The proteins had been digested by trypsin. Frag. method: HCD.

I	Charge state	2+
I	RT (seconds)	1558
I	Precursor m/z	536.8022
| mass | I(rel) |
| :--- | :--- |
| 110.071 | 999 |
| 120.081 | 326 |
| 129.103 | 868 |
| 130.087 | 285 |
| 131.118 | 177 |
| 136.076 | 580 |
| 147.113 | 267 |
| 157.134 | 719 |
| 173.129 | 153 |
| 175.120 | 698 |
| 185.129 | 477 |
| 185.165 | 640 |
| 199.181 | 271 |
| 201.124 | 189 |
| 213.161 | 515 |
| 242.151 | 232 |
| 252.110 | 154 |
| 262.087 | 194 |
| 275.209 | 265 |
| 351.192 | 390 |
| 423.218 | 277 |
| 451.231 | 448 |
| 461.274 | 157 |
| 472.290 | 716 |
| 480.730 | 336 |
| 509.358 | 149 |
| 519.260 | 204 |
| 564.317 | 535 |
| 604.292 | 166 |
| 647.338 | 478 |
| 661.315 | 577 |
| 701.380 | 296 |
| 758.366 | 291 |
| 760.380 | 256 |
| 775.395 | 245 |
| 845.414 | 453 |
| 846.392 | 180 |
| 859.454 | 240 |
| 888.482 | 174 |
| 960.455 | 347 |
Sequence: ALLQADVQSK (prob. 0.99)
Formula: C46H81N13O16; Calculated mass: 1071.5924 Da; Bonds covered: 5 of 9; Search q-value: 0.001; Measured neutral mass: 1071.590 Da; Order taken from the database: A1-L2, A5-D6, V7-S9
Peak labels:
147.113: y_1
461.274: y_4
647.338: y_6
775.395: y_7
888.482: y_8
185.129: b_2
129.103: y_1-H2O
130.087: y_1-NH3
758.366: y_7-NH3
157.134: a_2